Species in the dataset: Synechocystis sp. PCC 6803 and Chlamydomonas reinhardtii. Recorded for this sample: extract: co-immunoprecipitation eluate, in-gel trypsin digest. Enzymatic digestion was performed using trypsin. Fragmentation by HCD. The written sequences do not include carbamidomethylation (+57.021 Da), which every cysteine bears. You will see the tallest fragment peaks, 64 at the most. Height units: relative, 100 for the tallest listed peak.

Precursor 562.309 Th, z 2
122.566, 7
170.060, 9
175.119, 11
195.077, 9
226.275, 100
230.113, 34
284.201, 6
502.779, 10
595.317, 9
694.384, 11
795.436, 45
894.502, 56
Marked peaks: 175.12 [y1+], 595.32 [y4+], 694.38 [y5+], 795.44 [y6+], 894.50 [y7+], 230.11 [b2+], 502.78 [y8-H2O++]
Matches:
1) TQVTVEYKR (confidence 0.99)
Molecular formula: C49H82N14O16; Backbone bonds with an ion: 5 of 8; Source protein: S-adenosylmethionine synthase (METM, A8HYU5); Taxon: Chlamydomonas reinhardtii; Precursor neutral mass: 1122.603 Da